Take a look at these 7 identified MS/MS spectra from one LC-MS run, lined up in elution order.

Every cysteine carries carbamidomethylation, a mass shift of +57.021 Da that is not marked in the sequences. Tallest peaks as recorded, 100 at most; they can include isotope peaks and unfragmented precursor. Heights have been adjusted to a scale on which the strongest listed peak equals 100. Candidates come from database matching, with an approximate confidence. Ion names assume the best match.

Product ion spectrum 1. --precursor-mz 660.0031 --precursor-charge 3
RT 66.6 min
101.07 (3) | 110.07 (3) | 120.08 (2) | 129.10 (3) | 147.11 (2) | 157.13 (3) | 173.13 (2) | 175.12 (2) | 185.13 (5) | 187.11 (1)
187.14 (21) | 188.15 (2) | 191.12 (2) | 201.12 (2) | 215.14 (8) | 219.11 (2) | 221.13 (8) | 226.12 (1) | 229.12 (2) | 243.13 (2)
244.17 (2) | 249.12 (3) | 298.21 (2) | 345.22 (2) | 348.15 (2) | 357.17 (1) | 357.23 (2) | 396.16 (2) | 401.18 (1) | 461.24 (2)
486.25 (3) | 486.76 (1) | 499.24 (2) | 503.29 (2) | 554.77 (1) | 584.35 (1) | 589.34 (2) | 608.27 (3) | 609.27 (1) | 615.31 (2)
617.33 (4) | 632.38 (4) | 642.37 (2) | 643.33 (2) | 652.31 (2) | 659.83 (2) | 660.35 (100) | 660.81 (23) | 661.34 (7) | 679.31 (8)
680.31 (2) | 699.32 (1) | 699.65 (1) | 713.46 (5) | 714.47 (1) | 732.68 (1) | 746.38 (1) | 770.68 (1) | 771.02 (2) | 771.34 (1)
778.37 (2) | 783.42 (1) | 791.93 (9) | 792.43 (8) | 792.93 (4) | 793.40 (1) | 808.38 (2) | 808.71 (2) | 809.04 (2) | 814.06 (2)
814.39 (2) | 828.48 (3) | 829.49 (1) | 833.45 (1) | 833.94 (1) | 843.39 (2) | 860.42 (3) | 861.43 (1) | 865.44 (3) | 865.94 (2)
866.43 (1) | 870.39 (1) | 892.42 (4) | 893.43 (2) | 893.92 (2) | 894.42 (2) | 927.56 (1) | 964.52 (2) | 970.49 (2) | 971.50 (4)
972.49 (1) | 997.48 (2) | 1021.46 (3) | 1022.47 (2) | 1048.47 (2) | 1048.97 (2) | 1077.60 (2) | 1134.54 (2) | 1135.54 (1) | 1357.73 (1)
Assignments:
147.11 y1 +K
713.46 y6
357.23 y6^2
828.48 y7 +D
927.56 y8 +V
1357.73 y12
791.93 y14^2 +PQ
865.44 y15^2 +M[Oxidation]
249.12 b2 +TF
396.16 b3 +M[Oxidation]
129.10 y1-18
783.42 y14-17^2
833.45 y15-64^2
221.13 a2
101.07 imm Q
120.08 imm F
792.43 y14^2 iso1
792.93 y14^2 iso2
829.49 y7 iso1
865.94 y15^2 iso1
Hits: {"TFM[Oxidation]PQSQNTVDPVKLEK": "near certain, 99%"}
Probable co-eluting peptide: ALLENVAGEM[Oxidation]GAK, charge 2, m/z 659.84; its peaks: b2 185.13, b3 298.21, y6 608.27, y7 679.31, y8 778.37, y9 892.42, y10 1021.46, y11 1134.54

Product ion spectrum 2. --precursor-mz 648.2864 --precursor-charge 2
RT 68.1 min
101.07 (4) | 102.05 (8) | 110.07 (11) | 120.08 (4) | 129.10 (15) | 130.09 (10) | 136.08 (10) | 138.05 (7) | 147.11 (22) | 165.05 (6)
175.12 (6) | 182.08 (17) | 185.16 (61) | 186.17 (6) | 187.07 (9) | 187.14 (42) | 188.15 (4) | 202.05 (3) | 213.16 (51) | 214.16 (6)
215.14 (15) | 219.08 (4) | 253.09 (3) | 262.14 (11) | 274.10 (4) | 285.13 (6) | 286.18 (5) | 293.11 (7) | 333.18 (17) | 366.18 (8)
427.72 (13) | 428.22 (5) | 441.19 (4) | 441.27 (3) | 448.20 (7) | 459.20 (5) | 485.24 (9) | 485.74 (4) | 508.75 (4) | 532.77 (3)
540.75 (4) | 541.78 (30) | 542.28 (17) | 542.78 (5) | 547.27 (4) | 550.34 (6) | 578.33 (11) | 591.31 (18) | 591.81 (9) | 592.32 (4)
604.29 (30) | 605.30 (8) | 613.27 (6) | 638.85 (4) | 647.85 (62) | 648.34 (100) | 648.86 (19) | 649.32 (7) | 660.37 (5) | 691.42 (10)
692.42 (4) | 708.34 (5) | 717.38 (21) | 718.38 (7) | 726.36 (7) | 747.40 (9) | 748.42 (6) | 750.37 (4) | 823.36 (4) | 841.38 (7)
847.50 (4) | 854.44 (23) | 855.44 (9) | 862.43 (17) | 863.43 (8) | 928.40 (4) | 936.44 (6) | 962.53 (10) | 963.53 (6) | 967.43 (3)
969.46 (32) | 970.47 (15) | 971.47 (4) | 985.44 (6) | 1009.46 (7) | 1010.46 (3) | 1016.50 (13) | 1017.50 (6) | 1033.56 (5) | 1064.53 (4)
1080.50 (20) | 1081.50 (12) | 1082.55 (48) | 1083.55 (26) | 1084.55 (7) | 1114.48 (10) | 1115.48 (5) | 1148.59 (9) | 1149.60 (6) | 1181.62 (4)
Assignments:
182.08 y1 +Y
285.13 b2 +HF
459.20 b4 +SS
613.27 b6 +PG
726.36 b7 +L
841.38 b8 +D
985.44 b10 +SG
1114.48 b11 +E
293.11 y2-18
441.19 b4-18
708.34 b7-18
823.36 b8-18
967.43 b10-18
102.05 imm E
110.07 imm H
120.08 imm F
136.08 imm Y
1115.48 b11 iso1
Hits: {"HFSSPGLDSGEY": "very likely, 90%"}
Probable co-eluting peptide: IVIDHLGVDADK, charge 2, m/z 647.85; its peaks: y1 147.11, b2 213.16, y2 262.14, y3 333.18, b4 441.27, y4 448.20, y5 547.27, b5 578.33, y6 604.29, b6 691.42, y7 717.38, b8 847.50, y8 854.44, b9 962.53, y9 969.46, b10 1033.56, y10 1082.55, b11 1148.59, y11 1181.62

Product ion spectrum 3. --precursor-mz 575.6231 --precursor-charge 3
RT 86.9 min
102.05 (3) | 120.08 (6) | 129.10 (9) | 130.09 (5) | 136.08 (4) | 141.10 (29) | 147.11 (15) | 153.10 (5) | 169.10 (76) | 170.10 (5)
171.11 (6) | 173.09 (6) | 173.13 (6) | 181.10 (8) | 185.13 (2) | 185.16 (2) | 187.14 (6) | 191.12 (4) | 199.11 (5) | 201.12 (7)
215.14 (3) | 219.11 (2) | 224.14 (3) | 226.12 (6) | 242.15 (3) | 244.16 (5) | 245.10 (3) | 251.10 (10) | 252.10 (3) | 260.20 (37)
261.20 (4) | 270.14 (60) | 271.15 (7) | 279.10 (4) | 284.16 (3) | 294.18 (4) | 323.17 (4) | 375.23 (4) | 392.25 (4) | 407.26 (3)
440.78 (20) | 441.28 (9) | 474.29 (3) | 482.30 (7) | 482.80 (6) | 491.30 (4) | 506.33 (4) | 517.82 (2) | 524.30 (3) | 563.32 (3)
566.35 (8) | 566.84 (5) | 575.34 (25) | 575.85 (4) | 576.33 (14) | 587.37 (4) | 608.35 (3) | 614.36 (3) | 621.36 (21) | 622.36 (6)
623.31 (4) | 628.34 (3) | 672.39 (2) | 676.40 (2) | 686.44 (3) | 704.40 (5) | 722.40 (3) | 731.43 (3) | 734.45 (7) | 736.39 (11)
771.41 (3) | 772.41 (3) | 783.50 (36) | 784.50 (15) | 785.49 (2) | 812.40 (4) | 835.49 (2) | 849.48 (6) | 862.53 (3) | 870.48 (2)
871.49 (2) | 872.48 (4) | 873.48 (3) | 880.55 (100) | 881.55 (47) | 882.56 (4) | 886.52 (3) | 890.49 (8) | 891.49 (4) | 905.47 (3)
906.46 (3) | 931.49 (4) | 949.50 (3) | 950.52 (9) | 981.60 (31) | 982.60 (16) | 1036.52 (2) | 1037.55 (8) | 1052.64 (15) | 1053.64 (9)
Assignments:
147.11 y1 +K
294.18 y2 +F
407.26 y3 +L
812.40 y7
185.13 b2 +IA
129.10 y1-18
130.09 y1-17
102.05 imm E
120.08 imm F
Hits: {"IALQGTEAEGM[Oxidation]SNLFK": "very likely, 90%"}
Probable co-eluting peptide: PATPPVLVDIK, charge 2, m/z 575.35; its peaks: b2 169.10, y2 260.20, b3 270.14, y3 375.23, y4 474.29, b6 563.32, y5 587.37, b7 676.40, y6 686.44, y7 783.50, y8 880.55, b9 890.49, y9 981.60, y10 1052.64

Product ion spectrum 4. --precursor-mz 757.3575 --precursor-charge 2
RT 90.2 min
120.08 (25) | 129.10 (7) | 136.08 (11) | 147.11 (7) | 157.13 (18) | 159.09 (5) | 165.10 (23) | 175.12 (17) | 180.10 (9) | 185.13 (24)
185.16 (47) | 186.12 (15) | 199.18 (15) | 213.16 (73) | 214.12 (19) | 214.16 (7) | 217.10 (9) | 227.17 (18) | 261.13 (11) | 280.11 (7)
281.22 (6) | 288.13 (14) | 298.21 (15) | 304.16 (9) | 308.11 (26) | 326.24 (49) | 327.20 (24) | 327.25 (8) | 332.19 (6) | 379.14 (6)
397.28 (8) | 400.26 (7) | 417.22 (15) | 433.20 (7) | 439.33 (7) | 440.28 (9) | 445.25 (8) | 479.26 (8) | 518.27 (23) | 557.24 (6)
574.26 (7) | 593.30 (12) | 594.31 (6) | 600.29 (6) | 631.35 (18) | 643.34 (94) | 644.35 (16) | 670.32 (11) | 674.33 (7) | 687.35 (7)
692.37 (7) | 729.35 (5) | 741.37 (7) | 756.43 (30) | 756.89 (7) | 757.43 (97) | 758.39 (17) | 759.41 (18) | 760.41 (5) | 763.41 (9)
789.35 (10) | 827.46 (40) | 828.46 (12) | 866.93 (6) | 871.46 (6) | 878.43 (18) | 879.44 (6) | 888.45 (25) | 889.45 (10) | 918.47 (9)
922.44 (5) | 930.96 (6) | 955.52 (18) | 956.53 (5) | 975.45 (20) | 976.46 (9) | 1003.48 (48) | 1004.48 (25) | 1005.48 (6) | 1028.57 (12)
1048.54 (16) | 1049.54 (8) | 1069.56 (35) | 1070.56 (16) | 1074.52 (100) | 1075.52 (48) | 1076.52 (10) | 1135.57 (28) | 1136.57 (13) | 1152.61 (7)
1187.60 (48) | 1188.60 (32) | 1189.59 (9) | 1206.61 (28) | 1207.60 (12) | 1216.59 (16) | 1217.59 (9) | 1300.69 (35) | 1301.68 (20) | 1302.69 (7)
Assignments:
147.11 y1 +K
332.19 y4 +GAG
479.26 y5 +F
593.30 y6 +N
692.37 y7 +V
763.41 y8 +A
878.43 y9 +D
1048.54 y11 +GL
1135.57 y12 +S
1206.61 y13 +A
308.11 b2 +FC
379.14 b3 +A
129.10 y1-18
186.12 y2-18
280.11 a2
120.08 imm F
594.31 y6 iso1
879.44 y9 iso1
1049.54 y11 iso1
1136.57 y12 iso1
1207.60 y13 iso1
Hits: {"FCASGLDAVNFGAGK": "very likely, 90%"}
Probable co-eluting peptide: VILLADEQLTGNAR, charge 2, m/z 756.92; its peaks: y1 175.12, b2 213.16, b3 326.24, y4 417.22, b4 439.33, y5 518.27, y6 631.35, y7 759.41, y8 888.45, y9 1003.48, y10 1074.52, y11 1187.60, y12 1300.69

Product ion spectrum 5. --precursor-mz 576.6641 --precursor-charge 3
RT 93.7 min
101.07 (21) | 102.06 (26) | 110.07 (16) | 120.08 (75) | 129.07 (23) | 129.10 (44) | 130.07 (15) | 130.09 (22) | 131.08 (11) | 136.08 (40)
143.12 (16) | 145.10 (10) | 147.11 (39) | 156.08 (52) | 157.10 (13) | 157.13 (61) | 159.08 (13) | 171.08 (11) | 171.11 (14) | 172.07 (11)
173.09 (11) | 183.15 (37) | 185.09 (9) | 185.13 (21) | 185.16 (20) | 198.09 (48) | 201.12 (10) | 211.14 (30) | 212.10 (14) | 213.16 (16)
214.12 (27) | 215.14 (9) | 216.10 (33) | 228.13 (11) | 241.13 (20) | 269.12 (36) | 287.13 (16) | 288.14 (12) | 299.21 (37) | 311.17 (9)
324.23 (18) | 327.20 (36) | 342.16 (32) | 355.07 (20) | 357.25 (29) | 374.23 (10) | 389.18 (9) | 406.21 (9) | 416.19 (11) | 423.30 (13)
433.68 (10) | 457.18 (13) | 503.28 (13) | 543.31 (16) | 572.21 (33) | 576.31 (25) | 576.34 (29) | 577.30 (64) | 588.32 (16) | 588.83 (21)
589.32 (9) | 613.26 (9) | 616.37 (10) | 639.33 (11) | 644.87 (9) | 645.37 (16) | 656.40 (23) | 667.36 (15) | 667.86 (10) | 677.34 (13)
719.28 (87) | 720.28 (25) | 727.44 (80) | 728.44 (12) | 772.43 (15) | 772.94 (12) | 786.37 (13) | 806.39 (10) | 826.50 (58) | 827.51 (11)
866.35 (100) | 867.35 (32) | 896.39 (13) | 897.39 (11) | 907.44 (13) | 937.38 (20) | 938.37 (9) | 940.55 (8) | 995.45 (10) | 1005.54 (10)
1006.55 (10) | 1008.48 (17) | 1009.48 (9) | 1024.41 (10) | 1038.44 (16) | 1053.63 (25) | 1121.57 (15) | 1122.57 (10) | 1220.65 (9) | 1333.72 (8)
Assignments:
147.11 y1 +K
806.39 y7
907.44 y8 +T
1008.48 y9 +T
1121.57 y10 +L
1220.65 y11 +V
1333.72 y12 +L
667.36 y12^2
772.43 y14^2 +PI
185.13 b2 +AI
129.10 y1-18
130.09 y1-17
157.13 a2
102.06 imm E
667.86 y12^2 iso1
772.94 y14^2 iso1
1009.48 y9 iso1
1122.57 y10 iso1
Hits: {"AIPILVLTTESDAEKK": "very likely, 90%"}
Probable co-eluting peptide: AGSAFFDDWH, charge 2, m/z 576.74; its peaks: b2 129.07, y1 156.08, b3 216.10, b4 287.13, y2 342.16, y3 457.18, y4 572.21, y5 719.28, y6 866.35

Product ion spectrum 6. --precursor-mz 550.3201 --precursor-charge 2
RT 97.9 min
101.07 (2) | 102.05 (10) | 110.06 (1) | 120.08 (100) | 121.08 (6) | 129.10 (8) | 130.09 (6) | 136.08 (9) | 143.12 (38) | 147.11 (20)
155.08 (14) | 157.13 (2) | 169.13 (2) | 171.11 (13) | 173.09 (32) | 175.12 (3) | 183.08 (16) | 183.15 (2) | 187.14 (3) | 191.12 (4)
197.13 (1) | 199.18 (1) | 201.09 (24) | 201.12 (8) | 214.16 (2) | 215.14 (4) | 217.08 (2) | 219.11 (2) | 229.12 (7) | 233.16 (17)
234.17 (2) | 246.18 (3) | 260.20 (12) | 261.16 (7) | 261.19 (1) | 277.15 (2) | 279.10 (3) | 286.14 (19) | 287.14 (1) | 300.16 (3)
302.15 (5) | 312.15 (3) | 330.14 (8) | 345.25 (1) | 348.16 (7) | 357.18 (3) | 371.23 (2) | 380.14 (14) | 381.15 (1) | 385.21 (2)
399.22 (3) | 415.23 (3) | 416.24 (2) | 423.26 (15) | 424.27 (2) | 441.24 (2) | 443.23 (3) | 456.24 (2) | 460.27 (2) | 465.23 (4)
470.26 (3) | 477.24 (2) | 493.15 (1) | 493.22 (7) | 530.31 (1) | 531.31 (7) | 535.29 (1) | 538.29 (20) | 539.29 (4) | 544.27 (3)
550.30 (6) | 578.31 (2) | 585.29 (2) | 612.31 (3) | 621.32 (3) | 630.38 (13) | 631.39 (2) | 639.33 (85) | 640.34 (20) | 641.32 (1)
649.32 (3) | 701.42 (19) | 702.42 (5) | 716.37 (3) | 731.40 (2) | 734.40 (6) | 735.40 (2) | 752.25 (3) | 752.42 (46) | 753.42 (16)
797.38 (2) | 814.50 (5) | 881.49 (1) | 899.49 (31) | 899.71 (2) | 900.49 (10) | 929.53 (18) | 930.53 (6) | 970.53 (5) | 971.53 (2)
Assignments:
147.11 y1 +K
246.18 y2 +V
345.25 y3 +V
460.27 y4 +D
531.31 y5 +A
630.38 y6 +V
701.42 y7 +A
814.50 y8 +L
929.53 y9 +D
171.11 b2 +GI
286.14 b3 +D
399.22 b4 +L
470.26 b5 +A
129.10 y1-18
130.09 y1-17
143.12 a2
371.23 a4
300.16 internal DLA
357.18 internal AVAD
385.21 internal VADV
287.14 b3 iso1
702.42 y7 iso1
930.53 y9 iso1
Hits: {"GIDLAVADVVK": "very likely, 95%", "GIDLAVDAVVK": "long shot, 5%"}
More than one sequence is compatible with the scan.
Probable co-eluting peptide: EAFLTDYLK, charge 2, m/z 550.29; its peaks: b2 201.09, y2 260.20, b3 348.16, y3 423.26, y4 538.29, y5 639.33, y6 752.42, y7 899.49

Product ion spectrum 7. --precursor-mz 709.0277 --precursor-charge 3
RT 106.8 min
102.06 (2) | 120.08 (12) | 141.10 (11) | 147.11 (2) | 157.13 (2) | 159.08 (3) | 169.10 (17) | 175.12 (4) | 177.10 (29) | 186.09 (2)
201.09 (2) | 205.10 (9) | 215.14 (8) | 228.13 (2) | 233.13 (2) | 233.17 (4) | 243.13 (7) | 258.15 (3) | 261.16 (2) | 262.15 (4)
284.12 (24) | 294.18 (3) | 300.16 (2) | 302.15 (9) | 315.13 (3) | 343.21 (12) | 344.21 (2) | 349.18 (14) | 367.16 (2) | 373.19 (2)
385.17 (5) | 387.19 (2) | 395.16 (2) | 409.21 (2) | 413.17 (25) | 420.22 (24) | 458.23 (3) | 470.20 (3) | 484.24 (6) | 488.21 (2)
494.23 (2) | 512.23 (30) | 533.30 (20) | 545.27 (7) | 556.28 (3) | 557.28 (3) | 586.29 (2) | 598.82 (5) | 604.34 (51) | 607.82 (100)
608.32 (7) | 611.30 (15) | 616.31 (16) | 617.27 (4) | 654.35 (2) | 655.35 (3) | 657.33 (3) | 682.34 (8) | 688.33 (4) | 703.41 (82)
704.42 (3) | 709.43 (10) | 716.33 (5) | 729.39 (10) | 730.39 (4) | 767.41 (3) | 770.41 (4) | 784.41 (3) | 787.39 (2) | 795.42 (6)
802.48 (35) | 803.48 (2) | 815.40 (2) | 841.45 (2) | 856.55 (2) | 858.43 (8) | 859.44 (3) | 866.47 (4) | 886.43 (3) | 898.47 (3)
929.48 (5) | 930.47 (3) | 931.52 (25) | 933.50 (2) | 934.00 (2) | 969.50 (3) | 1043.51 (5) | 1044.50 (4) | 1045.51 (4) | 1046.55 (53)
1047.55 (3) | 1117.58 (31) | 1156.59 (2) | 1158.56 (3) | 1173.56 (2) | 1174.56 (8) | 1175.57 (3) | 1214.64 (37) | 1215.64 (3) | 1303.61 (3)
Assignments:
175.12 y1 +R
343.21 y3 +PA
458.23 y4 +D
545.27 y5 +S
616.31 y6 +A
729.39 y7 +L
858.43 y8 +E
929.48 y9 +A
1043.51 y10 +N
1156.59 y11 +L
159.08 b2 +SA
258.15 b3 +V
387.19 b4 +E
586.29 b6 +QA
657.33 b7 +A
770.41 b8 +I
841.45 b9 +A
898.47 b10 +G
969.50 b11 +A
102.06 imm E
344.21 y3 iso1
730.39 y7 iso1
859.44 y8 iso1
Hits: {"SAVEQAAIAGALNAELASDPAR": "very likely, 90%"}
Probable co-eluting peptide: GFPADEVVALASSR, charge 2, m/z 709.87; its peaks: b2 205.10, y2 262.15, b3 302.15, y3 349.18, b4 373.19, y4 420.22, y5 533.30, y6 604.34, y7 703.41, b7 716.33, y8 802.48, b8 815.40, b9 886.43, y9 931.52, y10 1046.55, y11 1117.58, y12 1214.64

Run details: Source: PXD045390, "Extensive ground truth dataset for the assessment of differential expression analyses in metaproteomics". For digestion, trypsin was used. MS instrument: Orbitrap Exploris 480 | fragmentation: HCD.